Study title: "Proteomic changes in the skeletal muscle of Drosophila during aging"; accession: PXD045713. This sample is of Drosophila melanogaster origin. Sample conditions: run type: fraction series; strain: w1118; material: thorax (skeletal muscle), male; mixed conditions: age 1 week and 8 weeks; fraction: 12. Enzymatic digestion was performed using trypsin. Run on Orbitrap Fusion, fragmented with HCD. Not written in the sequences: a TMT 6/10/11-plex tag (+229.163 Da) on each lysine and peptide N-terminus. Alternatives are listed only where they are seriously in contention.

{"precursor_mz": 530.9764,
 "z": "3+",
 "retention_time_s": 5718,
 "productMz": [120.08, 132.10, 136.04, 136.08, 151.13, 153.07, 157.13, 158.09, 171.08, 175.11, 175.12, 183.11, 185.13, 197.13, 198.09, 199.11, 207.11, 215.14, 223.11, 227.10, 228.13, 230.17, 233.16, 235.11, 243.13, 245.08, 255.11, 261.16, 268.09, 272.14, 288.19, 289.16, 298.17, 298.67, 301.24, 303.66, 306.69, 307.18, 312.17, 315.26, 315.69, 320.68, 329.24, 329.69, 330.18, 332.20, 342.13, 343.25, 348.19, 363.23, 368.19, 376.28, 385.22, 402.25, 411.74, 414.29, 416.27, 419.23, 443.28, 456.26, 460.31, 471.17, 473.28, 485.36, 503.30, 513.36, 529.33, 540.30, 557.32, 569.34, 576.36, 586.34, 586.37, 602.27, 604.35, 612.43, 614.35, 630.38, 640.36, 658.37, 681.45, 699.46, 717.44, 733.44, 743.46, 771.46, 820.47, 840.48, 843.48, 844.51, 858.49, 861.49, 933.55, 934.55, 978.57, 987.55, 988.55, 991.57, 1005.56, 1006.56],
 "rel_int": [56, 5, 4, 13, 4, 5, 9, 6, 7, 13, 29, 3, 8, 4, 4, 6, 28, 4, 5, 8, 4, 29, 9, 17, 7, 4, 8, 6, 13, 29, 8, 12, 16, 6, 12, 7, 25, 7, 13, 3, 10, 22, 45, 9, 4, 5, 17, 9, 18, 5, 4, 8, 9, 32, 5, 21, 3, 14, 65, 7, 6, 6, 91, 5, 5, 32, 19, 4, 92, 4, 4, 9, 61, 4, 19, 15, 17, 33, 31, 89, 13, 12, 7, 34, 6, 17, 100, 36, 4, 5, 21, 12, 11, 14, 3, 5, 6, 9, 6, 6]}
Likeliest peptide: VNNTLSFLAINR
P(correct): 0.99
Chemical formula: C68[13C]4H120N19[15N]O20; Calculated mass: 1589.9092 Da; Intensity explained: 69%; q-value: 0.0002; Precursor neutral mass: 1589.907 Da; Stretches of unproven order: none
Fragment matches:
120.08  Imm-F
157.13  LA-CO internal
158.09  y1-NH3
175.12  y1
185.13  LA internal
197.13  TL-H2O internal
207.11  SF-CO internal
215.14  TL internal
228.13  IN internal
230.17  intact tag
233.16  FL-CO internal
235.11  SF internal
261.16  FL internal
272.14  y2-NH3
289.16  y2
301.24  a1
329.24  b1
330.18  LSF-H2O internal
332.20  FLA internal
348.19  LSF internal
385.22  y3-NH3
402.25  y3
419.23  SFLA internal
443.28  b2
456.26  y4-NH3
473.28  y4
529.33  a3
540.30  b3-NH3
557.32  b3
569.34  y5-NH3
586.37  y5
630.38  a4
640.36  b4-H2O
658.37  b4
733.44  y6
743.46  a5
771.46  b5
820.47  y7
840.48  b6-H2O
858.49  b6
933.55  y8
987.55  b7-H2O
988.55  b7-H2O M+1
1005.56  b7
1006.56  b7 M+1